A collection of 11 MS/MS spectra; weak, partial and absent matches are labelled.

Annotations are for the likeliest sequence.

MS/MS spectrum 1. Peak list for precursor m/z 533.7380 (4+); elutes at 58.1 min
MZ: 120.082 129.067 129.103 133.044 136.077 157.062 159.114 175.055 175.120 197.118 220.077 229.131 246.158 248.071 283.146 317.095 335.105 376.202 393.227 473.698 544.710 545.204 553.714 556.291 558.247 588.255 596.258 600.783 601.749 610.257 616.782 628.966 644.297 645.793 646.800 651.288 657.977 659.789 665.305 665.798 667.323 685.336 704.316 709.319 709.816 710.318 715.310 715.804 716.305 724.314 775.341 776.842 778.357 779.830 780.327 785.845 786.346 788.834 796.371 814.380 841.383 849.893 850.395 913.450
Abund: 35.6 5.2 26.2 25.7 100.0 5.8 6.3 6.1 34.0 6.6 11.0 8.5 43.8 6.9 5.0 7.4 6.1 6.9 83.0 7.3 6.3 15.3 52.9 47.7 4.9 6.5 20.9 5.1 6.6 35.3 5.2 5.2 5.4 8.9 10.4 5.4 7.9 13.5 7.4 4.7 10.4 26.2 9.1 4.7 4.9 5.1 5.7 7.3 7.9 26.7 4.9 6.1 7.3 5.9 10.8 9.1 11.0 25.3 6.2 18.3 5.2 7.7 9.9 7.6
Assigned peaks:
120.08	immonium F
133.04	a1
136.08	immonium Y
175.12	y1
197.12	y3++
220.08	a2
229.13	y2-NH3
246.16	y2
248.07	b2
317.10	b3-H2O
335.11	b3
376.20	y3-NH3
393.23	y3
544.71	b9-H2O++
545.20	b9-NH3++
553.71	b9++
556.29	y4
588.26	y9-H2O++
601.75	b10-NH3++
610.26	b10++
628.97	y15+++
646.80	y10++
657.98	y16+++
659.79	b11++
667.32	y5-H2O
685.34	y5
704.32	y11++
715.31	b12-H2O++
715.80	b12-NH3++
716.31	b12-NH3++ isotope
724.31	b12++
776.84	y12-H2O++
779.83	b13-H2O++
780.33	b13-NH3++
785.85	y12++
786.35	y12++ isotope
788.83	b13++
796.37	y6-H2O
814.38	y6
841.38	y13-NH3++
849.89	y13++
850.40	y13++ isotope
913.45	y7
Proposed peptide: C[Carbamidomethyl]SSVKYDVEIVEEYFAR + a calcium ion in place of two protons (+37.947 Da) (site open)
Probability correct: 0.90
Lower-ranked matches: none

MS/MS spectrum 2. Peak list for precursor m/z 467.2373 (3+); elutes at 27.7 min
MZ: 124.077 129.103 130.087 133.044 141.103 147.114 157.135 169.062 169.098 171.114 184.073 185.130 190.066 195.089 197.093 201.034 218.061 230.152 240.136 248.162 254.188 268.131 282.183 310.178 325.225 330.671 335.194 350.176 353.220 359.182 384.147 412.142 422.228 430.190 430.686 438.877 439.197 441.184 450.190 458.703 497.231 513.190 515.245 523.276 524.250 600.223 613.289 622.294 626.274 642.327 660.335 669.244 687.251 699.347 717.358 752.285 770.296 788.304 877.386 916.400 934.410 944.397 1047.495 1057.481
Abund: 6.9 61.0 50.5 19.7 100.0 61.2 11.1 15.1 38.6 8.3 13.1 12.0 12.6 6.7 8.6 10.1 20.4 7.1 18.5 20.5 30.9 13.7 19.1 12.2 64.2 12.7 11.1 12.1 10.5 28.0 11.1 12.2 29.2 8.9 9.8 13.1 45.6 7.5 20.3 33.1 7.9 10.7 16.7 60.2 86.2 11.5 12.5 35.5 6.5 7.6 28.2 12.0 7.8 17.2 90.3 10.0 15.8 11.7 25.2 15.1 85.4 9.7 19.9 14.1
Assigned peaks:
129.10	y1-H2O
130.09	y1-NH3
133.04	immonium C(cam)
141.10	internal S[Dehydrated]V-CO
147.11	y1
157.14	a2
169.10	internal S[Dehydrated]V
171.11	internal LG
185.13	b2
190.07	internal GC[Carbamidomethyl]-CO
195.09	internal GH
218.06	internal GC[Carbamidomethyl]
230.15	y2-H2O
248.16	y2
282.18	internal LS[Dehydrated]V
325.23	a4
330.67	y6++
335.19	y3
350.18	y7-H2O++
353.22	b4
359.18	y7++
412.14	internal GC[Carbamidomethyl]GH
422.23	y4
430.19	y8-H2O++
430.69	y8-NH3++
439.20	y8++
458.70	y9-H2O++
515.25	y10-H2O++
523.28	y5
524.25	y10++
642.33	y6-H2O
660.34	y6
699.35	y7-H2O
717.36	y7
877.39	y8
916.40	y9-H2O
934.41	y9
1047.50	y10
Proposed peptide: ALS[Dehydrated]VLGC[Carbamidomethyl]GHTSSTK
Probability correct: 0.85
Lower-ranked matches: something unlisted (0.15)

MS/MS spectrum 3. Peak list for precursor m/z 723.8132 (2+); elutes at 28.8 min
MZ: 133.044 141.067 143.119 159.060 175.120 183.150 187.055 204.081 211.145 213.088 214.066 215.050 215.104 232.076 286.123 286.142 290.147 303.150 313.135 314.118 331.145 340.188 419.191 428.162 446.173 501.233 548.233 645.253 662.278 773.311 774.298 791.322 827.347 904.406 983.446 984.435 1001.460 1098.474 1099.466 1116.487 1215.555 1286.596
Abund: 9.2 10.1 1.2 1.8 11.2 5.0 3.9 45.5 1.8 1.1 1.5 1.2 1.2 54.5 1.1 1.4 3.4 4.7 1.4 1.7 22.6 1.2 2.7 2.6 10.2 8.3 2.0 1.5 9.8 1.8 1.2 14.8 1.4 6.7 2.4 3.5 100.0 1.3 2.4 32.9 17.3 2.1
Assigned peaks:
133.04	a1
175.12	y1
183.15	internal PI-CO
204.08	a2
211.15	internal PI
213.09	internal DP
214.07	b2-H2O
215.10	internal VD
232.08	b2
286.14	internal AVD
290.15	y2
303.15	a3
313.14	b3-H2O
331.15	b3
340.19	internal PIE
419.19	y3
428.16	b4-H2O
446.17	b4
501.23	y8++
548.23	y4
645.25	y5-NH3
662.28	y5
773.31	y6-H2O
774.30	y6-NH3
791.32	y6
904.41	y7
983.45	y8-H2O
984.44	y8-NH3
1001.46	y8
1098.47	y9-H2O
1099.47	y9-NH3
1116.49	y9
1215.56	y10
1286.60	y11
Proposed peptide: C[Carbamidomethyl]AVDPIENEEDR
Probability correct: 0.99
Lower-ranked matches: none

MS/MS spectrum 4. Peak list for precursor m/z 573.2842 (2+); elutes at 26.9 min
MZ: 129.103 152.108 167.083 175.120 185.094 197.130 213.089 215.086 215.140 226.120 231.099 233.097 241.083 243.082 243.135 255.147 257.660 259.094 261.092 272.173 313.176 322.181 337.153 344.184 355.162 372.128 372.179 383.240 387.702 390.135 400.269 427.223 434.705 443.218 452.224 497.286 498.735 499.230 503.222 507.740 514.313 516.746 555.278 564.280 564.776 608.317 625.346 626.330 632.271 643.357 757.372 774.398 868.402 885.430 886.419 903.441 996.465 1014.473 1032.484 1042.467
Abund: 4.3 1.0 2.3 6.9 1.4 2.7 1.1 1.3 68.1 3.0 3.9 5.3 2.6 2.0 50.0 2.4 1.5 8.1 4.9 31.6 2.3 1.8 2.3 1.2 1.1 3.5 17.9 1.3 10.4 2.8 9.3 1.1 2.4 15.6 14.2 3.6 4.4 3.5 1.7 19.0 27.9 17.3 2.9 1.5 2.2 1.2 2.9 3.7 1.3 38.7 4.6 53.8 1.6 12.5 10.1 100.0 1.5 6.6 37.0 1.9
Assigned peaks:
175.12	y1
215.14	a2
231.10	internal EE-CO
233.10	internal EM-CO
241.08	internal EE-H2O
243.08	internal EM-H2O
243.14	b2
255.15	y2-NH3
257.66	y4++
259.09	internal EE
261.09	internal EM
272.17	y2
313.18	y5-H2O++
322.18	y5++
344.18	a3
372.13	internal EEM-H2O
372.18	b3
383.24	y3-NH3
387.70	y6++
390.14	internal EEM
400.27	y3
443.22	y7-H2O++
452.22	y7++
497.29	y4-NH3
503.22	b4
507.74	y8-H2O++
514.31	y4
516.75	y8++
564.28	p-H2O++
564.78	p-NH3++
625.35	y5-H2O
626.33	y5-NH3
643.36	y5
757.37	y6-NH3
774.40	y6
885.43	y7-H2O
886.42	y7-NH3
903.44	y7
1014.47	y8-H2O
1032.48	y8
Proposed peptide: LEEMENKPR
Probability correct: 0.99
Lower-ranked matches: none

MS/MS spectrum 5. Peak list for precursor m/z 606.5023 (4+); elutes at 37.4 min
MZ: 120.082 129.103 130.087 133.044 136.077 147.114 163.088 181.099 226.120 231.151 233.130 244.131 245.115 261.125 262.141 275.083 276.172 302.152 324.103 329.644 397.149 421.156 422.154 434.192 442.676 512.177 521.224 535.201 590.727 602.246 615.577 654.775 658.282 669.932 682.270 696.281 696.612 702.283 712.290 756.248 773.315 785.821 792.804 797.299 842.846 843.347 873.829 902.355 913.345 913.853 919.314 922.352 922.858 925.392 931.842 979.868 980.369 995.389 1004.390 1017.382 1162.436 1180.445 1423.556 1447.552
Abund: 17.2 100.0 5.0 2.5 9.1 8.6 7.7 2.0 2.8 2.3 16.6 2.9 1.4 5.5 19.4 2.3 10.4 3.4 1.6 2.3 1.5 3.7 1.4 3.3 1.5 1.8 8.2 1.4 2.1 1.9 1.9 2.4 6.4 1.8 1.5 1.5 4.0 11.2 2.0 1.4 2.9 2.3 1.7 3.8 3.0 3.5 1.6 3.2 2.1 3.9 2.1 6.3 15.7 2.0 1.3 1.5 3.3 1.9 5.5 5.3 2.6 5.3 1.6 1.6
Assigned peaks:
120.08	immonium F
129.10	y1-H2O
130.09	y1-NH3
133.04	immonium C(cam)
136.08	immonium Y
147.11	y1
163.09	a1
233.13	internal PY-CO
244.13	y2-H2O
245.12	y2-NH3
261.13	internal PY
262.14	y2
275.08	internal C[Carbamidomethyl]N
302.15	b2-NH3
324.10	internal YC[Carbamidomethyl]
329.64	y6++
397.15	internal DHSG
421.16	internal PYC[Carbamidomethyl]
422.15	internal C[Carbamidomethyl]NF
434.19	y4
442.68	y8-H2O++
521.22	y5
535.20	internal PYC[Carbamidomethyl]N
590.73	y10++
602.25	p-NH3++++
615.58	y15+++
654.78	y11++
658.28	y6
669.93	y16+++
682.27	internal PYC[Carbamidomethyl]NF
702.28	y17+++
712.29	y12++
773.32	y7
785.82	y13++
797.30	internal PYC[Carbamidomethyl]NFD
842.85	y14++
843.35	y14++ isotope
902.36	y8
913.85	y15-H2O++
922.86	y15++
995.39	y16-H2O++
1004.39	y16++
1017.38	y9
1162.44	y10-H2O
1180.45	y10
Proposed peptide: [Carbamyl]-FKPYC[Carbamidomethyl]NFDKYDEDHSGDDK
Probability correct: 0.75
Lower-ranked matches: FK[Carbamyl]PYC[Carbamidomethyl]NFDKYDEDHSGDDK (0.05); something unlisted (0.20)

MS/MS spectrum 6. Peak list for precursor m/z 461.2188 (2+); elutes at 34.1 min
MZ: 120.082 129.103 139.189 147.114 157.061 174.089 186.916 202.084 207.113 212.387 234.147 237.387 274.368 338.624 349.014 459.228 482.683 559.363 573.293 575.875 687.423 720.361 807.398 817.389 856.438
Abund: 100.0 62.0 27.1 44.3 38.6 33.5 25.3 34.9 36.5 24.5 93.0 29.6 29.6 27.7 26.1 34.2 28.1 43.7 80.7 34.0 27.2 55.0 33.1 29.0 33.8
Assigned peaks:
120.08	immonium F
129.10	y1-H2O
147.11	y1
174.09	a2
202.08	b2
234.15	y2
573.29	y5
720.36	y6
807.40	y7
Proposed peptide: NSFD[Dehydrated]ELSK
Probability correct: 0.45
Lower-ranked matches: NSFDE[Dehydrated]LSK (0.40); something unlisted (0.15)

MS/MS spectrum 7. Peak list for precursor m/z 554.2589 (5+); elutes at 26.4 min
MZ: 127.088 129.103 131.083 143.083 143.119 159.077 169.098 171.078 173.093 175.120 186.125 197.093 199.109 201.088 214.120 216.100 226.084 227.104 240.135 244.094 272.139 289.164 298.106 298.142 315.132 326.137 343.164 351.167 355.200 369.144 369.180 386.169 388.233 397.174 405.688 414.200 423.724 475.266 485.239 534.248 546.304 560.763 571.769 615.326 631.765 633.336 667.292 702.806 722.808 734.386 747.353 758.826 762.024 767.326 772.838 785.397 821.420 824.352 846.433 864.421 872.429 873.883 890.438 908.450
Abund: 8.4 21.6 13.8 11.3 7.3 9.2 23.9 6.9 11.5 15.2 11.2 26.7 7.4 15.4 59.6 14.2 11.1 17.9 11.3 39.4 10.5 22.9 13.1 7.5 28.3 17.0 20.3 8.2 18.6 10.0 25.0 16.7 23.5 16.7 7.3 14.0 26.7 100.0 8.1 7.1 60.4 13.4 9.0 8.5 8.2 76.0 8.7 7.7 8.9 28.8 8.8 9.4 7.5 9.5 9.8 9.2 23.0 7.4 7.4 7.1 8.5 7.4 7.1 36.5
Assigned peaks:
131.08	internal GT-CO
143.08	internal AA
159.08	internal GT
169.10	internal AP
173.09	internal TA
175.12	y1
186.13	a2
197.09	b2-NH3
199.11	internal PE-CO
201.09	internal EA
214.12	b2
216.10	internal NE-CO
226.08	internal NE-H2O
227.10	internal PE
240.14	internal AAP
244.09	internal NE
272.14	y2-NH3
289.16	y2
298.14	internal APE
315.13	internal NEA
326.14	b3-NH3
343.16	b3
355.20	internal PEK
369.18	internal EAAP
386.17	internal NEAA
388.23	y3
397.17	b4-NH3
414.20	b4
475.27	y4
485.24	b5
546.30	y5
615.33	y6-H2O
633.34	y6
734.39	y7
772.84	b15-NH3++
821.42	y8
873.88	b18++
890.44	y9-H2O
908.45	y9
Proposed peptide: VNEAAPEKPQDDSGTAGGISSTSASVNR and a sodium ion in place of a proton (+21.982 Da), position not fixed by the fragments
Probability correct: 0.90
Lower-ranked matches: none

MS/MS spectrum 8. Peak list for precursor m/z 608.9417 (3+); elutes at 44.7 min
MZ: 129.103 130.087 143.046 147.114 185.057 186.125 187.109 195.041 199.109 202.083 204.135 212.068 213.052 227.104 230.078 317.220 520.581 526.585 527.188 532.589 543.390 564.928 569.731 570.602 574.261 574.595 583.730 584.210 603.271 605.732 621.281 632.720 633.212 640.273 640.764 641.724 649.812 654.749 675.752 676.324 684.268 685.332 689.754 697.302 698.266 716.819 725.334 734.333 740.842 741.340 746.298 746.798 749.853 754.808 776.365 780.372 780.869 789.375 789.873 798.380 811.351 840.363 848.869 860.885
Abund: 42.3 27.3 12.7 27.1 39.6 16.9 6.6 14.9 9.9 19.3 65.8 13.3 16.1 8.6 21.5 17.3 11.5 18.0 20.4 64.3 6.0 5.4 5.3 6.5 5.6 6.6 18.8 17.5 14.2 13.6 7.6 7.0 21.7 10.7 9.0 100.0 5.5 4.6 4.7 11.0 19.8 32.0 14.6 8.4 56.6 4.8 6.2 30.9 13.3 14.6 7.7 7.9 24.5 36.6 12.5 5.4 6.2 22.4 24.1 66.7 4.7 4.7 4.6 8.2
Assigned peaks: no ion series assigned
Proposed peptide: no peptide assigned

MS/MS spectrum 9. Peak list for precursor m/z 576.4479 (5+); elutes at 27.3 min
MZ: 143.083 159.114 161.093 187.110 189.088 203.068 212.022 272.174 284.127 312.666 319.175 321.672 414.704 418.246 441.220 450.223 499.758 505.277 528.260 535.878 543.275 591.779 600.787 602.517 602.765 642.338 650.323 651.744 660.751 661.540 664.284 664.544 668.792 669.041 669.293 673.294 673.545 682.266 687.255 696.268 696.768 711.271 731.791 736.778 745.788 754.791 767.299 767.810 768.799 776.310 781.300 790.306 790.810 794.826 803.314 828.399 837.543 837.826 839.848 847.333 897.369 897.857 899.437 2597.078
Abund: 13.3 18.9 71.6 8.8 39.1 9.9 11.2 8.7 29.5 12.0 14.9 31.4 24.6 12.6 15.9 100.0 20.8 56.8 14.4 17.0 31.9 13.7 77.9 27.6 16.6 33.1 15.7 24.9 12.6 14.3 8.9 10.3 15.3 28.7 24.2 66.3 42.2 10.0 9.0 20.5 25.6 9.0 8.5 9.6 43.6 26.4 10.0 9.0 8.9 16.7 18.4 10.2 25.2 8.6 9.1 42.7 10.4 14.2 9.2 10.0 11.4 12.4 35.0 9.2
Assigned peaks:
159.11	internal SV-CO
161.09	a2
187.11	internal SV
189.09	b2
203.07	internal DS
312.67	y6-H2O++
319.18	y3
321.67	y6++
414.70	y8++
418.25	y4
441.22	y9-H2O++
450.22	y9++
499.76	y10++
505.28	y5
543.28	y11++
591.78	y12-H2O++
600.79	y12++
642.34	y6
650.32	y13++
711.27	b16++
745.79	b17-H2O++
754.79	b17++
781.30	b18-H2O++
790.31	b18++
828.40	y8
839.85	b19++
899.44	y9
Proposed peptide: TSPADHGGSVGSESGGSAVDSVAGEHSVSGR, carrying a calcium ion in place of two protons (+37.947 Da) at an undetermined site
Probability correct: 0.40
Lower-ranked matches: something unlisted (0.60)

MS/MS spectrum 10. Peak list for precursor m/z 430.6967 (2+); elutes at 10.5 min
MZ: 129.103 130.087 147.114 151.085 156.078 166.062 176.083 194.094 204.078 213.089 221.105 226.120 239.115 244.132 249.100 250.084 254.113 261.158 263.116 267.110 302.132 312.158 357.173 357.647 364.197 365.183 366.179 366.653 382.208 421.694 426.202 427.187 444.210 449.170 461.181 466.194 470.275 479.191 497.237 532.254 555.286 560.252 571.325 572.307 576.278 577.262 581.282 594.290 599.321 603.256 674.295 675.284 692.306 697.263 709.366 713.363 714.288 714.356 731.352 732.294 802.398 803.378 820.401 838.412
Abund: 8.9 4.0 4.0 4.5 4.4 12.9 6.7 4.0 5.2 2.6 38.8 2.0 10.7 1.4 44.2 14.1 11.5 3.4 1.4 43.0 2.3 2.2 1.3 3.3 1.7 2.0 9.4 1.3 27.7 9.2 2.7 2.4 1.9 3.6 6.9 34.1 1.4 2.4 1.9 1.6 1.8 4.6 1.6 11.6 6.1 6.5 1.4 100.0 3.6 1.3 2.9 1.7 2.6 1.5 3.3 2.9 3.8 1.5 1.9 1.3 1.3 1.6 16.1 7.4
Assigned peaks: no ion series assigned
Proposed peptide: no confident match

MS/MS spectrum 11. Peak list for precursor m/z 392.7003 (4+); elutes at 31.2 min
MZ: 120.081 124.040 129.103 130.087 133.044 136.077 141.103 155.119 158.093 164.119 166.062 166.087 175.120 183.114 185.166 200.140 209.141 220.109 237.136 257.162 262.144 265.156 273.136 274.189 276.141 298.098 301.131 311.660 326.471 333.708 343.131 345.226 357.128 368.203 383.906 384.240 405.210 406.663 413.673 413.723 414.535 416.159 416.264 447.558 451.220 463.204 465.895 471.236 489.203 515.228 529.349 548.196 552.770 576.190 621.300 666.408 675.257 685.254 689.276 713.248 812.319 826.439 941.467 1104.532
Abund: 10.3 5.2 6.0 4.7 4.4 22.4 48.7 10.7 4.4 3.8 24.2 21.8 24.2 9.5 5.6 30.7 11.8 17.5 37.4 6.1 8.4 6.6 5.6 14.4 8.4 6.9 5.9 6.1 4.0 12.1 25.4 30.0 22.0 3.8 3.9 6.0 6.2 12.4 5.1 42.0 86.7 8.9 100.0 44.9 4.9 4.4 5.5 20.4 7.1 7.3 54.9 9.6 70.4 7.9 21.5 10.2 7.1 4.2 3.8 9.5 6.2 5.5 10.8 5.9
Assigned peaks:
133.04	immonium C(cam)
136.08	immonium Y
158.09	y1-NH3
175.12	y1
200.14	a2
209.14	internal VH-CO
237.14	internal VH
257.16	y2-NH3
273.14	internal HY-CO
274.19	y2
298.10	internal C[Carbamidomethyl]H
301.13	internal HY
333.71	y6++
345.23	y3
405.21	y7-NH3++
413.72	y7++
414.54	y10+++
416.16	internal HYD
416.26	y4
447.56	y11+++
471.24	y8++
515.23	internal VHYD
529.35	y5
552.77	y9++
576.19	internal HYDC[Carbamidomethyl]
621.30	y10++
666.41	y6
826.44	y7
941.47	y8
1104.53	y9
Proposed peptide: NIVHYDC[Carbamidomethyl]HLAAVR
Probability correct: 0.99
Lower-ranked matches: none

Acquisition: Proteins were digested with trypsin. Fragmentation by HCD; spectra measured on Orbitrap Exploris 480.